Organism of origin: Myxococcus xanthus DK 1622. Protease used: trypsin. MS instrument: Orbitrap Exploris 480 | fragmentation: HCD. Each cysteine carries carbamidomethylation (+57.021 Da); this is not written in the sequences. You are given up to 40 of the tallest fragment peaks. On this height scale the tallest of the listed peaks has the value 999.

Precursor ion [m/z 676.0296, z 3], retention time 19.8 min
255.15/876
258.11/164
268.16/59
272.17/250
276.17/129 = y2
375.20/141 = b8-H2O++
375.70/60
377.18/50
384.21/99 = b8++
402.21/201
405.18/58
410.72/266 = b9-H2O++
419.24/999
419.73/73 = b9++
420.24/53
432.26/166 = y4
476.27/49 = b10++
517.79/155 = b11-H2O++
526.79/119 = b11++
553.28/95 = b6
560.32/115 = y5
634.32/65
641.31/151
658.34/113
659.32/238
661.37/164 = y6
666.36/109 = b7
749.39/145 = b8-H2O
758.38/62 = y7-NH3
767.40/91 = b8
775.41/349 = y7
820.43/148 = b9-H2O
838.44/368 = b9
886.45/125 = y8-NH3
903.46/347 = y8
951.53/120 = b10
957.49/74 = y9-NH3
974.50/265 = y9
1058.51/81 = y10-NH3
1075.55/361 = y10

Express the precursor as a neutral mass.
2025.067 Da, calculated as (m/z − 1.00728) × 3.

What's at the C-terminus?
R, that is, arginine.

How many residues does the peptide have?
20 residues in total.

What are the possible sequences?
VHGTSALTAITAQNTQGVTR - very strong, 99%

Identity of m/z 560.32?
The peak at m/z 560.32 comes from y5, that is, the last 5 residues (QGVTR), charge 1+.